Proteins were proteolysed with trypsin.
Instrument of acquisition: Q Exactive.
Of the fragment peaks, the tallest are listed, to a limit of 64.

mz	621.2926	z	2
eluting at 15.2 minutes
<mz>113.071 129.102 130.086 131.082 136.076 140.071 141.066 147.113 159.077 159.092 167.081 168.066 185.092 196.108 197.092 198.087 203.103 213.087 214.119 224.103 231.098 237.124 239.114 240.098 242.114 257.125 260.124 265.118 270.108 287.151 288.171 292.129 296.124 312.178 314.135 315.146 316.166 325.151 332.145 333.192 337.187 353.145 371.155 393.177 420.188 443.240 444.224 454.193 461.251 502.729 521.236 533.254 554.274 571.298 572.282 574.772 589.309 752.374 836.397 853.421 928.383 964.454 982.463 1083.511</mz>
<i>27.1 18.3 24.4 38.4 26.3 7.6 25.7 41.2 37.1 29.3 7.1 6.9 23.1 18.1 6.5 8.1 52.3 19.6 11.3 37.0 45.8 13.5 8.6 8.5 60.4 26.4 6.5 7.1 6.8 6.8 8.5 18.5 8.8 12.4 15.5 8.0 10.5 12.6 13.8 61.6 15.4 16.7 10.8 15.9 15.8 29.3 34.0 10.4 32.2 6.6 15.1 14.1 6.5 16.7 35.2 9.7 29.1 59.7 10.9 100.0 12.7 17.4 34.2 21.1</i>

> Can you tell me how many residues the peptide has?
10 residues.

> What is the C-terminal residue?
K (lysine).

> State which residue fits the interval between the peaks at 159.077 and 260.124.
The gap is 101.047, which matches threonine (T), residue mass 101.048.

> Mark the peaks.
y1-H2O: 129.102
y1-NH3: 130.086
a2: 131.082
immonium Y: 136.076
b2-H2O: 141.066
y1: 147.113
b2: 159.077
immonium W: 159.092
int TT-H2O: 185.092
int TT: 203.103
int TE-H2O: 213.087
int TE: 231.098
int TY-CO: 237.124
b3-H2O: 242.114
int QQ: 257.125
b3: 260.124
int TY: 265.118
int QW-CO: 287.151
int YQ: 292.129
int TTE-H2O: 314.135
int QW: 315.146
y2-NH3: 316.166
int TTE: 332.145
y2: 333.192
b4-H2O: 371.155
int TYQ: 393.177
int YQQ: 420.188
y3-H2O: 443.240
y3-NH3: 444.224
y3: 461.251
int TYQQ: 521.236
y8-H2O^2: 533.254
y4-H2O: 571.298
y4-NH3: 572.282
y4: 589.309
y5: 752.374
y6-NH3: 836.397
y6: 853.421
y7-H2O: 964.454
y7: 982.463
y8: 1083.511

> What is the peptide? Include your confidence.
GTTETYQQWK
Conf.: 99%